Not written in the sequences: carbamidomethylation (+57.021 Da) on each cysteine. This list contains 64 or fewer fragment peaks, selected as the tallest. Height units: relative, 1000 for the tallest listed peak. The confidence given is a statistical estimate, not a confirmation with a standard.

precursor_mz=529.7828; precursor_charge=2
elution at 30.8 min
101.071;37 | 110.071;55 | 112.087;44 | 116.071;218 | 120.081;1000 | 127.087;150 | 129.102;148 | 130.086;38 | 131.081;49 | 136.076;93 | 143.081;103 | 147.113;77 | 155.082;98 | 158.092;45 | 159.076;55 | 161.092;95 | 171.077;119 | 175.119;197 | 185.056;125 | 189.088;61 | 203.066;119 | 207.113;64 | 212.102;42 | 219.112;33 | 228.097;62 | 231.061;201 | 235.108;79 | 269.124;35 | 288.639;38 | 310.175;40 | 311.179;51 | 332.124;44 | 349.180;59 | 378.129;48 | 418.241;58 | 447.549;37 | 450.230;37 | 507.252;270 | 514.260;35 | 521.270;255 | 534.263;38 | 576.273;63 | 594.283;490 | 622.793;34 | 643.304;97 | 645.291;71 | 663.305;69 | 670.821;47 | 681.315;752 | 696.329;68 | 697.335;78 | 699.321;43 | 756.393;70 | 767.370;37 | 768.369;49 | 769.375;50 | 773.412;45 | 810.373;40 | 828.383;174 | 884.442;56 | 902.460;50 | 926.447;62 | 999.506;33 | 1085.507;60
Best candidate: REVEELQR
Estimated confidence: 90%
Alternative assignments: nothing close
Formula: C43H75N15O16; Theoretical neutral mass: 1057.5516 Da; Error: -0.5 ppm; Backbone bonds with an ion: 6 of 7; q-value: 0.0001; Source protein: Regulator of microtubule dynamics protein 3 (Rmdn3, Q3UJU9); Position in protein: 106-113; Neutral mass: 1057.551 Da; Order taken from the database: V3-E4
Labelled peaks: 101.07 = immonium Q, 112.09 = immonium R-NH3, 158.09 = y1-NH3, 175.12 = y1, 269.12 = b2-NH3, 514.26 = b4, 521.27 = precursor-NH3²⁺, 643.30 = b5, 756.39 = b6, 773.41 = y6, 884.44 = b7, 902.46 = y7
Further peaks fit a co-eluting peptide: DDFSSGTSSR/2 at m/z 529.72, with 231.06 = b2, 349.18 = y3, 378.13 = b3, 450.23 = y4, 507.25 = y5, 594.28 = y6, 681.32 = y7, 828.38 = y8

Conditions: Sampled organism(s): Mus musculus. Sample conditions: genotype: wild type; material: intestine; extract: integral membrane fraction (carbonate-extracted); time: adult. Peptides were generated by digestion with trypsin.